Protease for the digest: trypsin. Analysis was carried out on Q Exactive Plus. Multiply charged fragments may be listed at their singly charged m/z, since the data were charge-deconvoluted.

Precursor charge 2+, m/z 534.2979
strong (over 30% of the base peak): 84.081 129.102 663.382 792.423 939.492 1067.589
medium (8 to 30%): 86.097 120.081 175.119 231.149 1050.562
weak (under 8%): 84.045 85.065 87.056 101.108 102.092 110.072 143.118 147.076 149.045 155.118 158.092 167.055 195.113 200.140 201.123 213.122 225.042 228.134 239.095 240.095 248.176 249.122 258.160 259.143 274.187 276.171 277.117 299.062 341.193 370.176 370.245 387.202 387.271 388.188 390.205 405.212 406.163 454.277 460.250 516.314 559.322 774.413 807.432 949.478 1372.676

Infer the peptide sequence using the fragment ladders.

For the precursor at m/z 534.2979 in charge state 2+, the neutral mass is 1066.581 Da.

y series, read from the C-terminus, beginning at water plus a proton (19.018):
y1 175.119: +156.101 = R
y2 274.187: +99.068 = V
y3 387.271: +113.084 = L/I
y4 516.314: +129.043 = E
y5 663.382: +147.068 = F
y6 792.423: +129.041 = E
y7 939.492: +147.069 = F
Intact peptide (MH+) less the final y ion: 128.10 = K

b series read N-terminus first; origin at a proton (1.007):
b2 276.171: +275.164 = a gap that could be F + K
b3 405.212: +129.041 = E

The matched peptide reads KFEFELVR and has a calculated mass of 1066.581 Da. The ladders do not distinguish L from I.

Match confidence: high
Identified fragments: imm. E-H2O = 84.045, imm. K-NH3 = 84.081, imm. L/I = 86.097, a1 = 101.108, imm. F = 120.081, y1-NH3 = 158.092, y1 = 175.119, a2 = 248.176, internal FE-CO = 249.122, b2-H2O = 258.160, b2-NH3 = 259.143, y2 = 274.187, b2 = 276.171, internal FE = 277.117, y3-NH3 = 370.245, b3-H2O = 387.202, y3 = 387.271, b3-NH3 = 388.188, internal FEL = 390.205, b3 = 405.212, internal EFE = 406.163, y4 = 516.314, y5 = 663.382, y6-H2O = 774.413, y6 = 792.423, y7 = 939.492, precursor = 1067.589